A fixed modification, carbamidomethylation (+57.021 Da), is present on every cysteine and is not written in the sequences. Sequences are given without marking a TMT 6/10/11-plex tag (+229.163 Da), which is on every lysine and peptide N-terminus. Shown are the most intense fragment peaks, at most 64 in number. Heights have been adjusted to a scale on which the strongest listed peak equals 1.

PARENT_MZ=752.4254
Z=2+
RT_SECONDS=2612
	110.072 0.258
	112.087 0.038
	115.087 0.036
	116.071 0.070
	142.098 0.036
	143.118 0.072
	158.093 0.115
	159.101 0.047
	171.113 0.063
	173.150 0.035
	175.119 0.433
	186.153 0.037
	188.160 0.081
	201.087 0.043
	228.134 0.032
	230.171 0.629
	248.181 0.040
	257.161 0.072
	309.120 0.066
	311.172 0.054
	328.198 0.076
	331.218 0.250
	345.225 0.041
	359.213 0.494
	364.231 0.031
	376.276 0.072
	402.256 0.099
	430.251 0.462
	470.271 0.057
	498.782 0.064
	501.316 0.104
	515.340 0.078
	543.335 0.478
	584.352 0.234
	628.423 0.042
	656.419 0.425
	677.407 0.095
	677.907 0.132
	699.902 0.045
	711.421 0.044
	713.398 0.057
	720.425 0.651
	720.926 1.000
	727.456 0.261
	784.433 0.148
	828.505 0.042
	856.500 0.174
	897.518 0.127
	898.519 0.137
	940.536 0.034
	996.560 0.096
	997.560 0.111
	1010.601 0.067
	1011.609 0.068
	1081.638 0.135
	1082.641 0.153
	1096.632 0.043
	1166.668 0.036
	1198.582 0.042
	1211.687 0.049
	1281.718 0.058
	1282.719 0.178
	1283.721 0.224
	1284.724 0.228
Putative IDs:
- EALLAEM(ox)GVAVR: 0.99
Backbone bonds with an ion: 9 of 11
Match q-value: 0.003
From protein: Kinesin-like protein KIF1C (Kif1c, O35071)
Protein positions: 473-484
Neutral mass: 1502.836 Da
Order taken from the database: G8-V9, A10-V11
Ion assignments:
720.93	parent-CH4SO^2 M+1
720.43	parent-CH4SO^2
230.17	cleaved tag
359.21	b1
543.34	b3
430.25	b2
175.12	y1
656.42	b4
727.46	b5
331.22	a1
584.35	y6-CH4SO
856.50	b6
1082.64	y11-CH4SO M+1
784.43	y8-CH4SO
898.52	y9-CH4SO M+1
1081.64	y11-CH4SO
897.52	y9-CH4SO
158.09	y1-NH3
997.56	b8-CH4SO M+1
501.32	y5
402.26	a2
996.56	b8-CH4SO
515.34	a3
328.20	y3-NH3
257.16	y2-NH3
1011.61	y10-CH4SO M+1
1010.60	y10-CH4SO
713.40	y7-CH4SO
828.51	a6
628.42	a4
345.23	y3
112.09	imm R-NH3
1166.67	b10-CH4SO
228.13	GVA internal

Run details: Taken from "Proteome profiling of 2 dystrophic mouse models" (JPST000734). Species: Mus musculus. Sample conditions: strain: C57BL/6 background; material: tibialis anterior muscle; health: mixed: healthy and Duchenne muscular dystrophy models; time: 16 weeks of age; multiplexed genotypes: wild type, mdx, mdx52 (3 mice each); fraction: IEF fraction 46. Proteins were proteolysed with trypsin. Measured on Q Exactive (HCD).